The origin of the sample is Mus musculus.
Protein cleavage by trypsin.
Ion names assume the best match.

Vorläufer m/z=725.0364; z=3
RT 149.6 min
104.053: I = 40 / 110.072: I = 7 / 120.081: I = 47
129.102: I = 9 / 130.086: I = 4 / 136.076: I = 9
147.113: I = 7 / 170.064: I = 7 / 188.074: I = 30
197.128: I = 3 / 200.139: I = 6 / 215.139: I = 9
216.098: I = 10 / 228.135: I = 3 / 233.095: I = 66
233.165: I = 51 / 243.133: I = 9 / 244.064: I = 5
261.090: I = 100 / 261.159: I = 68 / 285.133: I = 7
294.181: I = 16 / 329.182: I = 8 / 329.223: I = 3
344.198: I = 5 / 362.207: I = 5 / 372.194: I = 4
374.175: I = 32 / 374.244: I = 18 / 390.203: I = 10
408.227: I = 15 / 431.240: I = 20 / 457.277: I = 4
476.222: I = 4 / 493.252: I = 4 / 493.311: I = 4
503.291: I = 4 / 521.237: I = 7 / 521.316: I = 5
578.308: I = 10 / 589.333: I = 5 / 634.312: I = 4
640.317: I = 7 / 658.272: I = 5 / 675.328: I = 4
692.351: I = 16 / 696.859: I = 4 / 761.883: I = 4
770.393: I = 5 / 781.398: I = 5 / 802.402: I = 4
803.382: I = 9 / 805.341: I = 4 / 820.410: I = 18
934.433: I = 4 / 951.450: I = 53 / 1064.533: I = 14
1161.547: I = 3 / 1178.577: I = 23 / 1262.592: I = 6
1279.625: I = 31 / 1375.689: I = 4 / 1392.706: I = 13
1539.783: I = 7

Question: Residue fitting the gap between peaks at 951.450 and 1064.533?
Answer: Subtraction gives 113.083, which matches the residue mass of leucine or isoleucine (L/I) (113.084).

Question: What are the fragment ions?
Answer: 261.090 (b_2), 261.159 (internal LF), 233.095 (a_2), 951.450 (y_7), 233.165 (internal LF-CO), 120.081 (immonium F), 104.053 (immonium M), 374.175 (b_3), 1279.625 (y_10), 1178.577 (y_9), 431.240 (y_3), 374.244 (internal LFL), 820.410 (y_6), 692.351 (y_5), 294.181 (y_2), 408.227 (internal FLF), 1064.533 (y_8), 1392.706 (y_11), 578.308 (y_4), 216.098 (internal TN), 390.203 (internal ELF), 803.382 (y_6-NH3), 243.133 (internal EL), 129.102 (y_1-H2O), 215.139 (internal LT), 329.182 (internal LTN), 110.072 (immonium H), 640.317 (y_10(2+)), 285.133 (internal FH), 147.113 (y_1), 521.237 (b_4), 1539.783 (y_12), 200.139 (internal NI-CO), 1262.592 (y_10-NH3), 344.198 (internal FLT-H2O), 781.398 (b_6), 362.207 (internal FLT), 770.393 (y_12(2+)), 372.194 (internal ELF-H2O), 761.883 (y_12-NH3(2+)), 696.859 (y_11(2+)), 1375.689 (y_11-NH3), 675.328 (y_5-NH3), 130.086 (y_1-NH3), 228.135 (internal NI), 1161.547 (y_9-NH3), 197.128 (internal LT-H2O)

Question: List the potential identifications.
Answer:
1. MELFLFLTNIMQNFHFK - 0.99

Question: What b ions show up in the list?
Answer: b2, b3, b4 and b6.

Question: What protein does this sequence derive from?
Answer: Cytochrome P450 2A4 (Cyp2a4, P15392), residues 447 to 463; number of other genes with the same peptide: 1.

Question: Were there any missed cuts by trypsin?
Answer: None present.